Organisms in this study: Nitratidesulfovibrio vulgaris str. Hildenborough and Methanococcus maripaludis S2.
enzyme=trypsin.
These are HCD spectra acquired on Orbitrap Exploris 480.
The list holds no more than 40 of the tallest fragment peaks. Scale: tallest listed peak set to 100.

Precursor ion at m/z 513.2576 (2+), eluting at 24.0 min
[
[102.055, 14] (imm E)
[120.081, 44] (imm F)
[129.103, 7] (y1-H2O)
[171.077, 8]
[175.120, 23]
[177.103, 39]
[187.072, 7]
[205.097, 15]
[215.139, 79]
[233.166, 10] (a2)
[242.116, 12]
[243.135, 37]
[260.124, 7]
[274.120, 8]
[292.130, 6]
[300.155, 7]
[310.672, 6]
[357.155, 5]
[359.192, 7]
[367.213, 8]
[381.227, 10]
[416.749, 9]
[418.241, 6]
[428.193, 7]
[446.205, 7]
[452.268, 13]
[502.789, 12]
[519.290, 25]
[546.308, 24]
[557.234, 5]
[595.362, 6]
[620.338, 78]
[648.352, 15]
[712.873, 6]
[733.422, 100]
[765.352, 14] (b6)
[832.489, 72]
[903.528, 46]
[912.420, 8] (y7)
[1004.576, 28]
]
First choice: IFNFENNK
Estimated confidence: 90%
Molecular formula: C47H68N12O14
Mass error: +2.8 ppm
Intensity explained: 12%
Protein match: Probable Brix domain-containing ribosomal biogenesis protein (MMP0247, Q6M0M3)
Organism: Methanococcus maripaludis
Order taken from the database: F2-N6, N7-K8
Probable co-eluting peptide: LEGFSTAVITTKDR (3+), giving 175.12 is y1, 243.14 is b2, 300.16 is b3, 418.24 is y3, 519.29 is y4, 620.34 is y5, 733.42 is y6, 832.49 is y7, 903.53 is y8, 1004.58 is y9